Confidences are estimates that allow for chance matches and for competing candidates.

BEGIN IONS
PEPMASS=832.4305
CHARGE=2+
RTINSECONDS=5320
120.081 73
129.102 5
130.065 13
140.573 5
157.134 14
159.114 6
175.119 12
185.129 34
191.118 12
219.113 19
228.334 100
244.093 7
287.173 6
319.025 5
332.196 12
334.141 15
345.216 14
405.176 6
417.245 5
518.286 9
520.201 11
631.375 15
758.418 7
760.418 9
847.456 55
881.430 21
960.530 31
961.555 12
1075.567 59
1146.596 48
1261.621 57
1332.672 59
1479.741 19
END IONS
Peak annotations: 175.119: y1, 417.245: y3, 518.286: y4, 631.375: y5, 760.418: y6, 847.456: y7, 960.530: y8, 1075.567: y9, 1146.596: y10, 1261.621: y11, 1332.672: y12, 1479.741: y13, 185.129: b2, 332.196: b3, 157.134: a2, 191.118: internal AF-28, 219.113: internal AF, 334.141: internal FAD, 405.176: internal AFAD, 120.081: immonium F
Ranking: {"LAFADADLSELTIER": 0.99}
Elemental formula: C73H118N18O26 | Calculated monoisotopic mass: 1662.8465 Da | Share of listed intensity explained: 73% | Bonds covered: 12 of 14 | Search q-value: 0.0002 | Precursor neutral mass: 1662.846 Da

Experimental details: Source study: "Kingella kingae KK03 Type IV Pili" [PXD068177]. Origin (species): Kingella kingae PYKK081. The sample: strain: KK03; genotype: wild type; material: purified type IV pili; medium: chocolate agar. The digesting enzyme was trypsin. The instrument in this experiment was Orbitrap Exploris 480.